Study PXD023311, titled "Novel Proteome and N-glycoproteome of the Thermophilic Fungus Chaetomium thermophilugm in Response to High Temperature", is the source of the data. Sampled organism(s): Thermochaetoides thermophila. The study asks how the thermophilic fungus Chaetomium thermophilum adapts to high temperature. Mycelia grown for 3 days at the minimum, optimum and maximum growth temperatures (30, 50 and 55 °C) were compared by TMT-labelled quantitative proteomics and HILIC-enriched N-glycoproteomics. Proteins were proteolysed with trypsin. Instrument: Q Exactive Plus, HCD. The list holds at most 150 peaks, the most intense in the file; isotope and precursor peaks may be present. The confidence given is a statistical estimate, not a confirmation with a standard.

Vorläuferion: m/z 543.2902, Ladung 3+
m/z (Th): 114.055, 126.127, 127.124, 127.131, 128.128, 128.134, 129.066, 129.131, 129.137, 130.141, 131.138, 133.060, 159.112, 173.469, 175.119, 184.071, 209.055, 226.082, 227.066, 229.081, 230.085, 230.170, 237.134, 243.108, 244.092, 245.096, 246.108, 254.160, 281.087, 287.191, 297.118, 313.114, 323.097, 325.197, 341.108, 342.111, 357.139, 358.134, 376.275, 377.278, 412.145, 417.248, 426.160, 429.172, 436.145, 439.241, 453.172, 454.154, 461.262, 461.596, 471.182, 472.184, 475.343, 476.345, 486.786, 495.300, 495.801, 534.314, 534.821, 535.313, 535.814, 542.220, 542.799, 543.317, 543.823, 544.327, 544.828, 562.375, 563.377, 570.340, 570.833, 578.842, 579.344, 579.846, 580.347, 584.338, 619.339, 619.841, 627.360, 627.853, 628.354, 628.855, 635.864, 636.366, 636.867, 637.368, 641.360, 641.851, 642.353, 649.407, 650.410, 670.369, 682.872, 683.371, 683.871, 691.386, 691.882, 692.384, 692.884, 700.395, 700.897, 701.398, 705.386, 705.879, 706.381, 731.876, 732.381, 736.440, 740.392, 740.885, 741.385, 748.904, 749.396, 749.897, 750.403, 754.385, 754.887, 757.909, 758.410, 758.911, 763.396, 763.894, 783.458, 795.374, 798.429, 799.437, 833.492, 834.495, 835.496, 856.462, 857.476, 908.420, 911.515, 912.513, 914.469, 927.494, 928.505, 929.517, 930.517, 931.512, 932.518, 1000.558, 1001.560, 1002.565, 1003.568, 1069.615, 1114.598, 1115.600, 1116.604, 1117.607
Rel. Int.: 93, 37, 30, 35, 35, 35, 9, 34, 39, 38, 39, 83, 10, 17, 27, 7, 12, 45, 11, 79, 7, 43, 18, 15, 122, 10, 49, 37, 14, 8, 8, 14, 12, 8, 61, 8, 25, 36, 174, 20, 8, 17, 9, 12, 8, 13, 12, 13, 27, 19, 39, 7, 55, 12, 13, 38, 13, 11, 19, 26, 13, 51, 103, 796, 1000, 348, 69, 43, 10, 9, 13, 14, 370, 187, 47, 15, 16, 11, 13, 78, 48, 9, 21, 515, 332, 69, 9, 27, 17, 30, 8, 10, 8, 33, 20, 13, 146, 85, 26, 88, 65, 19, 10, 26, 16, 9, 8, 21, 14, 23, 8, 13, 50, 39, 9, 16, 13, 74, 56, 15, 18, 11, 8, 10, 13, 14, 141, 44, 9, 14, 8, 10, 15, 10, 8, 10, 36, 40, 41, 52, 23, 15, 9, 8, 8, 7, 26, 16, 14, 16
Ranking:
- [+42.0106]-ADQNAPRPSSSVK[+229.1629]: very high
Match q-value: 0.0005; Protein match: Vacuolar protein sorting-associated protein 21-like protein (CTHT_0070620, G0SHN0); Protein positions: 2-14; Protein's organism: Chaetomium thermophilum
Assignments: b1 = 114.055 | reporter ion = 126.127 | reporter ion = 127.124 | reporter ion = 127.131 | reporter ion = 128.128 | reporter ion = 128.134 | reporter ion = 129.131 | reporter ion = 129.137 | reporter ion = 130.141 | reporter ion = 131.138 | b2 = 229.081 | b2 isotope = 230.085 | cleaved tag = 230.170 | QN internal = 243.108 | DQ internal = 244.092 | DQ internal isotope = 245.096 | PR internal = 254.160 | APR internal = 325.197 | b3 = 357.139 | DQN internal = 358.134 | y1 = 376.275 | y1 isotope = 377.278 | y6^2+ = 417.248 | DQNA internal = 429.172 | NAPR internal = 439.241 | b4-H2O = 453.172 | b4-NH3 = 454.154 | b4 = 471.182 | b4 isotope = 472.184 | y2 = 475.343 | y2 isotope = 476.345 | y7-NH3^2+ = 486.786 | y7^2+ = 495.300 | y7^2+ isotope = 495.801 | y8-H2O^2+ = 534.821 | y8-NH3^2+ = 535.313 | y8-NH3^2+ isotope = 535.814 | y3 = 562.375 | y3 isotope = 563.377 | y9-H2O^2+ = 570.340 | y9-NH3^2+ = 570.833 | y9^2+ = 579.344 | y9^2+ isotope = 579.846 | y9^2+ 2nd isotope = 580.347 | y10-H2O^2+ = 627.360 | y10-NH3^2+ = 627.853 | y10-NH3^2+ isotope = 628.354 | y10-NH3^2+ 2nd isotope = 628.855 | y10^2+ = 636.366 | y10^2+ isotope = 636.867 | y10^2+ 2nd isotope = 637.368 | y4 = 649.407 | y4 isotope = 650.410 | y11-H2O^2+ = 691.386 | y11-NH3^2+ = 691.882 | y11-NH3^2+ isotope = 692.384 | y11-NH3^2+ 2nd isotope = 692.884 | y11^2+ = 700.395 | y11^2+ isotope = 700.897 | y11^2+ 2nd isotope = 701.398 | y5 = 736.440 | y12-H2O^2+ = 748.904 | y12-NH3^2+ = 749.396 | y12-NH3^2+ isotope = 749.897 | y12-NH3^2+ 2nd isotope = 750.403 | y12^2+ = 757.909 | y12^2+ isotope = 758.410 | y12^2+ 2nd isotope = 758.911 | b7 = 795.374 | y6 = 833.492 | y6 isotope = 834.495 | y6 2nd isotope = 835.496 | y8-NH3 = 1069.615